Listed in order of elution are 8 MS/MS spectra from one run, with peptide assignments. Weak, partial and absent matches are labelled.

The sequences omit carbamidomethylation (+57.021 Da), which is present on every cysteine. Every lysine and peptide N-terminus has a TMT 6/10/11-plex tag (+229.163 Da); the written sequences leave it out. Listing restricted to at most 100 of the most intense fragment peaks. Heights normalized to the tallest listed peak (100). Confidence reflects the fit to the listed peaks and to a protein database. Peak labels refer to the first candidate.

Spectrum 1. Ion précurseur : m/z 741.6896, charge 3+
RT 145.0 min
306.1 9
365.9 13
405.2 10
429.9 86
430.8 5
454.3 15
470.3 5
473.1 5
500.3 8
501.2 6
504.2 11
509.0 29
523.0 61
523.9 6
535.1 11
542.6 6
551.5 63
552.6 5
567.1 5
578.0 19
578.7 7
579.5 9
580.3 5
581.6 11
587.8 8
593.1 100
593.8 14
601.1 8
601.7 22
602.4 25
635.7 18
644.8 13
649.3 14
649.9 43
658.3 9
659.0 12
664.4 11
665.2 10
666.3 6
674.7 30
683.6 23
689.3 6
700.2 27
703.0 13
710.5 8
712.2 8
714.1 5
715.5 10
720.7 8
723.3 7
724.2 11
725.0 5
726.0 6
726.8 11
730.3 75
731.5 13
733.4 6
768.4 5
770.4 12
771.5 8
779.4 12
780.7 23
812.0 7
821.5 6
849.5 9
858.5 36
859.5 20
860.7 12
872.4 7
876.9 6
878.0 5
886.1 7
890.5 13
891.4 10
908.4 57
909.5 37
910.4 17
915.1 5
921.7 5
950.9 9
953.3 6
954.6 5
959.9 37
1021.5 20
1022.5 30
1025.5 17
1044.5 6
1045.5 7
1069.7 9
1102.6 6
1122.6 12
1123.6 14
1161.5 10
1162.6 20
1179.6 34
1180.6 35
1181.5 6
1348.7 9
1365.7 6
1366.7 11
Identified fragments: 306.1 -> y2 +MR, 405.2 -> y3 +V, 504.2 -> y4 +V, 664.4 -> y5 +C, 779.4 -> y6 +D, 908.4 -> y7 +T(+27.99), 1021.5 -> y8 +L, 1122.6 -> y9 +T, 1179.6 -> y10 +G, 1365.7 -> y11 +W, 683.6 -> y11(2+), 812.0 -> y13(2+) +EQ, 454.3 -> b2 +SH, 730.3 -> b4 +FE, 365.9 -> b4(2+), 858.5 -> b5 +Q, 429.9 -> b5(2+), 1044.5 -> b6 +W, 523.0 -> b6(2+), 551.5 -> b7(2+) +G, 601.7 -> b8(2+) +T, 658.3 -> b9(2+) +L, 780.7 -> b11(2+) +T(+27.99)D, 959.9 -> b14(2+) +CVV, 890.5 -> y7-H2O, 1161.5 -> y10-H2O, 1162.6 -> y10-NH3, 731.5 -> b4 iso1, 859.5 -> b5 iso1, 909.5 -> y7 iso1
Candidate: SHFEQWGTLT(+27.99)DCVVMR (confidence 90%)
Chemical formula: C94[13C]4H148N25[15N]O29S2
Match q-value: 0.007
Order not fixed by the main ion series: S1-H2, M15-R16

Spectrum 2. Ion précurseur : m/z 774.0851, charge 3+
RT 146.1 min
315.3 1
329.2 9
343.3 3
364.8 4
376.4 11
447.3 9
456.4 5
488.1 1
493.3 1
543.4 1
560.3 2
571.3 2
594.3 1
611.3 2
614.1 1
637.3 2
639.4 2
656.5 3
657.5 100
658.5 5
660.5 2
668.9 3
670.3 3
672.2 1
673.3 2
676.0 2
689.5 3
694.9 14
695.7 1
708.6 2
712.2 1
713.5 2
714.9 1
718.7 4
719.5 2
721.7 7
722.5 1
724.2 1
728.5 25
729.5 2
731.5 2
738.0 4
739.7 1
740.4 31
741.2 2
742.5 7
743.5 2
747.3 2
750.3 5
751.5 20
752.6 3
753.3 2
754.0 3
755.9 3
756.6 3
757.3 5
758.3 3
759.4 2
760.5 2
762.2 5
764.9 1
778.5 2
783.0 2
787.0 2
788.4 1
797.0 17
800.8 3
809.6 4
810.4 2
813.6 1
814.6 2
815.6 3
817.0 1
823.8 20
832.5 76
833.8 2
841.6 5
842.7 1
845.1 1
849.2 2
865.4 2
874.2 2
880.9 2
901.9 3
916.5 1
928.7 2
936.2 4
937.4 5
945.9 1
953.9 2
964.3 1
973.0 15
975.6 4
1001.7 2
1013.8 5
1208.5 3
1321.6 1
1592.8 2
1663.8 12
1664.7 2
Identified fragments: 376.4 -> y1 +K, 447.3 -> y2 +A, 560.3 -> y3 +L, 657.5 -> y4 +P, 329.2 -> y4(2+), 728.5 -> y5 +A, 364.8 -> y5(2+), 841.6 -> y6 +L, 343.3 -> b1 +I, 456.4 -> b2 +I, 571.3 -> b3 +S(+27.99), 756.6 -> b5 +NA, 660.5 -> b10(2+), 740.4 -> b11(2+) +C, 1592.8 -> b12 +L, 797.0 -> b12(2+), 1663.8 -> b13 +A, 832.5 -> b13(2+), 937.4 -> b15(2+) +PL, 973.0 -> b16(2+) +A, 639.4 -> y4-H2O, 809.6 -> y13-H2O(2+), 658.5 -> y4 iso1, 729.5 -> y5 iso1, 842.7 -> y6 iso1, 1664.7 -> b13 iso1
Candidate: IIS(+27.99)NASCTTNCLAPLAK (confidence 90%)
Chemical formula: C93[13C]8H172N24[15N]2O31S2
Order not fixed by the main ion series: N4-A5, S6-N10

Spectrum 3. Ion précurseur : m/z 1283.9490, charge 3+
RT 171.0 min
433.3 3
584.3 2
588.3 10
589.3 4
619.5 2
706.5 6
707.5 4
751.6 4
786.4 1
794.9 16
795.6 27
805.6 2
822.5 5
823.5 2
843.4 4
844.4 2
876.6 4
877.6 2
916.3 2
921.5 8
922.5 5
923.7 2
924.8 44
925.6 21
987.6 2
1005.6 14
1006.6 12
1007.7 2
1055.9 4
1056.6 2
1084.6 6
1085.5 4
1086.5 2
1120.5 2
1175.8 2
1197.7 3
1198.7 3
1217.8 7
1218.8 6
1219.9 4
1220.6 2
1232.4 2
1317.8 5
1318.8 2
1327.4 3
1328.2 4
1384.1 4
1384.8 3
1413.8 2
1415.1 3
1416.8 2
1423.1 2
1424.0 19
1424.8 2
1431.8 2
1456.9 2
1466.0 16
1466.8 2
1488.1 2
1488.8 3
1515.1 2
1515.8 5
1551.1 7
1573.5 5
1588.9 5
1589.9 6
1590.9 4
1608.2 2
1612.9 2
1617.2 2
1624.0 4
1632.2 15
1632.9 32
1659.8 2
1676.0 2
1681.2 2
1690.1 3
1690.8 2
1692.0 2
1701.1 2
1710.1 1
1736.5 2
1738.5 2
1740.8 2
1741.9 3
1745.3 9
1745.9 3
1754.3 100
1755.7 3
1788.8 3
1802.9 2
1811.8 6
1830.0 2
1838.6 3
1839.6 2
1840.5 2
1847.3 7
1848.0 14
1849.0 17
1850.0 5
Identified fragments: 433.3 -> y2 +GK, 619.5 -> y3 +W, 706.5 -> y4 +S, 876.6 -> y6 +AV, 1005.6 -> y7 +E, 1217.8 -> y9 +PD, 1588.9 -> y13, 794.9 -> y13(2+), 1848.0 -> y16 +GSD, 924.8 -> y16(2+), 1327.4 -> y23(2+), 1632.2 -> y28(2+), 588.3 -> b4, 822.5 -> b6 +YA, 921.5 -> b7 +V, 1084.6 -> b8 +Y, 1197.7 -> b9 +I, 1423.1 -> b25(2+), 1384.8 -> a11, 589.3 -> b4 iso1, 823.5 -> b6 iso1, 877.6 -> y6 iso1, 922.5 -> b7 iso1, 1085.5 -> b8 iso1, 1218.8 -> y9 iso1, 1849.0 -> y16 iso1
Candidate: N(+0.98)GADYAVYINTAQEFDGSDSGARPDEAVSWGK (confidence 95%)
Chemical formula: C162[13C]8H251N41[15N]2O59
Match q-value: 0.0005
Order not fixed by the main ion series: N1-D4, Y5-A6, N10-D16, G17-D19, S20-R23, P24-D25, A27-V28, G31-K32

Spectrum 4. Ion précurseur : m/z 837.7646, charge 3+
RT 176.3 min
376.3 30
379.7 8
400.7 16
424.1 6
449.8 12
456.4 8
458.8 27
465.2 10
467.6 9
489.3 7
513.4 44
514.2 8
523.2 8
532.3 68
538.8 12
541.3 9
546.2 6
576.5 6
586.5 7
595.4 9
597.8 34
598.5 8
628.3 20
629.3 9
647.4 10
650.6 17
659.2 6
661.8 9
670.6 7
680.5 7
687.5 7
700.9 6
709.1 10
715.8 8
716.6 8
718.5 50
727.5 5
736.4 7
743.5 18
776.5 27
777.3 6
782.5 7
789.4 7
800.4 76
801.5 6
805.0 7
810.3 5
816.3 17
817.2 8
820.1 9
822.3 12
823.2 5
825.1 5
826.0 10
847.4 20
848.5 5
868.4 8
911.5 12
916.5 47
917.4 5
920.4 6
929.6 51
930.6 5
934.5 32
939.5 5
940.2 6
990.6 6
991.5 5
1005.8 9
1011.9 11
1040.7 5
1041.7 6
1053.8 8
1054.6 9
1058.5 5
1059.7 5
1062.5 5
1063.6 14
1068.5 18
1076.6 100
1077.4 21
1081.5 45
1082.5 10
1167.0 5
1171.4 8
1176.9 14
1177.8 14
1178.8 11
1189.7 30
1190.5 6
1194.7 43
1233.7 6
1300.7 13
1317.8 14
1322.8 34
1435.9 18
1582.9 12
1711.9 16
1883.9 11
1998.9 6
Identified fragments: 376.3 -> y1 +K, 513.4 -> y2 +H, 628.3 -> y3 +D, 743.5 -> y4 +D, 800.4 -> y5 +G, 400.7 -> y5(2+), 929.6 -> y6 +E, 465.2 -> y6(2+), 1076.6 -> y7 +F, 538.8 -> y7(2+), 1189.7 -> y8 +L, 595.4 -> y8(2+), 1317.8 -> y9 +Q, 715.8 -> y10(2+) +L, 789.4 -> y11(2+) +F, 868.4 -> y13(2+) +AS, 1011.9 -> y16(2+) +GTQ(+0.98), 1062.5 -> y17(2+) +T, 709.1 -> y17(3+), 489.3 -> b3 +GTT, 647.4 -> b5 +GT, 776.5 -> b6 +Q(+0.98), 847.4 -> b7 +A, 934.5 -> b8 +S, 1081.5 -> b9 +F, 541.3 -> b9(2+), 1194.7 -> b10 +L, 597.8 -> b10(2+), 1322.8 -> b11 +Q, 661.8 -> b11(2+), 1435.9 -> b12 +L, 718.5 -> b12(2+), 1582.9 -> b13 +F, 1711.9 -> b14 +E, 1883.9 -> b16 +GD, 1998.9 -> b17 +D, 1068.5 -> b18(2+) +H, 782.5 -> y5-H2O, 911.5 -> y6-H2O, 1058.5 -> y7-H2O, 1300.7 -> y9-NH3, 916.5 -> b8-H2O, 1063.6 -> b9-H2O, 532.3 -> b9-H2O(2+), 514.2 -> y2 iso1, 629.3 -> y3 iso1, 777.3 -> b6 iso1, 801.5 -> y5 iso1, 848.5 -> b7 iso1, 917.4 -> b8-H2O iso1, 930.6 -> y6 iso1, 1077.4 -> y7 iso1, 1082.5 -> b9 iso1, 1190.5 -> y8 iso1
Candidate: GTTGTQ(+0.98)ASFLQLFEGDDHK (confidence 99%)
Chemical formula: C105[13C]8H173N25[15N]2O37
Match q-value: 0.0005
Order not fixed by the main ion series: G1-T2, G4-T5

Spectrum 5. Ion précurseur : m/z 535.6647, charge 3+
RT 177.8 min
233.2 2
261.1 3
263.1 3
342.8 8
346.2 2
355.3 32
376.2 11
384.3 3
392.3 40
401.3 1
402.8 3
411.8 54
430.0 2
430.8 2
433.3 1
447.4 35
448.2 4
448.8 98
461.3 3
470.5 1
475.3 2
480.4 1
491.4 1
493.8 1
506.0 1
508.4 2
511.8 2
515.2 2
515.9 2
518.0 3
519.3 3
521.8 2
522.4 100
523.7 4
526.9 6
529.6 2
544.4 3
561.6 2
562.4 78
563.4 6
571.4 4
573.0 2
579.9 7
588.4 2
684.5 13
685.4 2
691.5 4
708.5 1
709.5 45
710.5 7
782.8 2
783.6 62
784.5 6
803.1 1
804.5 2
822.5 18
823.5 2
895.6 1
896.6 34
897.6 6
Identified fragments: 447.4 -> y2 +KA, 562.4 -> y3 +D, 709.5 -> y4 +F, 355.3 -> y4(2+), 822.5 -> y5 +L, 411.8 -> y5(2+), 461.3 -> y6(2+) +V, 518.0 -> y7(2+) +L, 571.4 -> b3 +LNN, 684.5 -> b4 +L, 783.6 -> b5 +V, 392.3 -> b5(2+), 896.6 -> b6 +L, 448.8 -> b6(2+), 522.4 -> b7(2+) +F, 579.9 -> b8(2+) +D, 544.4 -> y3-H2O, 691.5 -> y4-H2O, 448.2 -> y2 iso1, 563.4 -> y3 iso1, 685.4 -> b4 iso1, 710.5 -> y4 iso1, 784.5 -> b5 iso1, 823.5 -> y5 iso1, 897.6 -> b6 iso1
Candidate: LNNLVLFDKA (confidence 99%)
Chemical formula: C69[13C]8H127N15[15N]2O19
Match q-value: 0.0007
Peptide ends: one end was not made by the enzyme
Order not fixed by the main ion series: L1-N3, K9-A10

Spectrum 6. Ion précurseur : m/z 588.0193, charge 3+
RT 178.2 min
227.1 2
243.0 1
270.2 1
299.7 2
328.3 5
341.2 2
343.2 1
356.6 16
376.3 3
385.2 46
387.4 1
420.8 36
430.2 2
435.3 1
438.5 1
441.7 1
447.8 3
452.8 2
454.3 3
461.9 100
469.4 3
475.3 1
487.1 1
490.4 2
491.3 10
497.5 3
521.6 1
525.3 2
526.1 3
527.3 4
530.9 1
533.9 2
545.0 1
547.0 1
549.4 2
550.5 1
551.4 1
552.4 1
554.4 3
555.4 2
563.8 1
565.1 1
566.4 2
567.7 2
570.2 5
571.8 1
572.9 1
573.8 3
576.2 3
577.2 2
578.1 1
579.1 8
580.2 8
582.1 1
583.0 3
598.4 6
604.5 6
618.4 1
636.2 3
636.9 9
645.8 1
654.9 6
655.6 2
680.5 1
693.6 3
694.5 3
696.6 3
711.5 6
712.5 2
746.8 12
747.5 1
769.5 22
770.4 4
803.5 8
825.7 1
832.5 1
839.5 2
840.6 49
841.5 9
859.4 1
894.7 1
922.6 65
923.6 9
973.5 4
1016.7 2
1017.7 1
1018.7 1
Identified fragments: no ion series assigned
Candidate: not identified

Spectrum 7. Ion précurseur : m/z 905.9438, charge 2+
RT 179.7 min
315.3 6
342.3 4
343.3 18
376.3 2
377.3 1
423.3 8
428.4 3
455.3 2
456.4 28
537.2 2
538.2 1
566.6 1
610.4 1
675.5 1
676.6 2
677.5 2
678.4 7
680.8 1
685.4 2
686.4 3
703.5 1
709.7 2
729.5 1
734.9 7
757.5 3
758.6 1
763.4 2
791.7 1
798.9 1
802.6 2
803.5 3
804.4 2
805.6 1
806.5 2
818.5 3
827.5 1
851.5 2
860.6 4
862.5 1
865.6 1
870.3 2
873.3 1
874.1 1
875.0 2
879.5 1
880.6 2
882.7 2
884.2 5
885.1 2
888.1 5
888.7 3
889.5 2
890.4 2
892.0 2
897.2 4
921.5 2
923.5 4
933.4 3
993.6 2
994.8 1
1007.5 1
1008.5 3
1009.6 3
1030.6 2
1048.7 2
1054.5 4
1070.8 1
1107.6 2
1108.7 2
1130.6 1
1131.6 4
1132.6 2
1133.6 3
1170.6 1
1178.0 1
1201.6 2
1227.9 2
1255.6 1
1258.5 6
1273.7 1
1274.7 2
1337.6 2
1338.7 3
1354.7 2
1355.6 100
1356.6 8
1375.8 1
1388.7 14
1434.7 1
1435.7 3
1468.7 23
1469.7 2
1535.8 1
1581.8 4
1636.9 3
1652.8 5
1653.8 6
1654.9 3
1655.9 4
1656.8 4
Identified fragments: 423.3 -> y3 +FTR, 923.5 -> y8, 1054.5 -> y9 +M, 1201.6 -> y10 +F, 1258.5 -> y11 +G, 1355.6 -> y12 +P, 678.4 -> y12(2+), 1468.7 -> y13 +I, 734.9 -> y13(2+), 343.3 -> b1 +I, 456.4 -> b2 +I, 757.5 -> b5 +PGF, 1048.7 -> b7 +MC, 1388.7 -> b11, 1636.9 -> b13 +FT, 1338.7 -> y12-NH3, 1030.6 -> b7-H2O, 315.3 -> a1, 428.4 -> a2, 860.6 -> a6, 1131.6 -> a8, 758.6 -> b5 iso1, 1356.6 -> y12 iso1, 1469.7 -> y13 iso1
Candidate: IIPGFMCQ(-17.03)GGDFTR (confidence 70%)

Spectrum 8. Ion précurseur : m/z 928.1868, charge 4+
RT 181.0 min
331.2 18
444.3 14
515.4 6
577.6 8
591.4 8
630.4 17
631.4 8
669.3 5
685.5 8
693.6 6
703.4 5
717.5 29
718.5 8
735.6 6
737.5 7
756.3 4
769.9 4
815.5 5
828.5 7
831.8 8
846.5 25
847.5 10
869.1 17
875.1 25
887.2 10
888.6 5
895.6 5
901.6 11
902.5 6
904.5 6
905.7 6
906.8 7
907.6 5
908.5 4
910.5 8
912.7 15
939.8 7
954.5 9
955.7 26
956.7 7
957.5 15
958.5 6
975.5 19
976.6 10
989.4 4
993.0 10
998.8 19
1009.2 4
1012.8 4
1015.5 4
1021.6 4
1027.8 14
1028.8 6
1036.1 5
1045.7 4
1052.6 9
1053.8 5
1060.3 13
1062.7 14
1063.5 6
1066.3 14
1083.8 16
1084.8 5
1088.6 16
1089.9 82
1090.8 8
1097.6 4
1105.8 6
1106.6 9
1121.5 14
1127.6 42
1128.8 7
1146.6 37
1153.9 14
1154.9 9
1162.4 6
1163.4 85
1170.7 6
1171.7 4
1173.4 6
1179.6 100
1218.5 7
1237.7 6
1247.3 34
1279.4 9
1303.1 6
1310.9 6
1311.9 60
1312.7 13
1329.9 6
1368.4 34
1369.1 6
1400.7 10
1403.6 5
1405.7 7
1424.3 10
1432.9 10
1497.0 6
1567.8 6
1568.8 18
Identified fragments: 331.2 -> y3 +GVR, 515.4 -> y5 +AL, 630.4 -> y6 +D, 717.5 -> y7 +S, 846.5 -> y8 +E, 975.5 -> y9 +E, 1088.6 -> y10 +L, 1279.4 -> y23(2+), 1089.9 -> y29(3+), 591.4 -> b3 +ITF, 1052.6 -> b7, 1062.7 -> b16(2+), 1163.4 -> b18(2+) +SN, 1247.3 -> b20(2+) +PA, 1311.9 -> b21(2+) +E, 1368.4 -> b22(2+) +L, 1432.9 -> b23(2+) +E, 828.5 -> y8-H2O, 1568.8 -> y15-H2O, 444.3 -> y4 or b2, 957.5 -> y9-H2O or b14(2+), 631.4 -> y6 iso1, 718.5 -> y7 iso1, 847.5 -> y8 iso1, 976.6 -> y9 iso1
Candidate: ITFPGCFTN(+0.98)TCCSHPLSNPAELEESDALGVR (confidence 85%); ITFPGCFTNTCCSHPLSN(+0.98)PAELEESDALGVR (confidence 5%)
Chemical formula: C155[13C]4H246N41[15N]O54S3
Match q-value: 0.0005
Order not fixed by the main ion series: I1-T2, P4-F7, N9-L16, S17-N18, P19-A20, A27-L28, G29-R31

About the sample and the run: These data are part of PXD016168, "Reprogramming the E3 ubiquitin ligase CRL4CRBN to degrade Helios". The analysed material came from Homo sapiens. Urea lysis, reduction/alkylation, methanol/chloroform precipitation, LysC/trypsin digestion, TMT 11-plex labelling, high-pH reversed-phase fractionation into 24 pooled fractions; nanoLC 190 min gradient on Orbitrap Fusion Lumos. Sample conditions: run type: fraction series; strain: Jurkat; material: cells; health: T-cell acute lymphoblastic leukemia cell line; time: 4 hours; tmt channels: vehicle (DMSO) x3, ALV1 1 µM, ALV2 1 µM; fraction: 15. Protein cleavage by trypsin. The instrument was Orbitrap Fusion Lumos, and the fragmentation method was CID. Fragment m/z values are accurate only to about 0.5.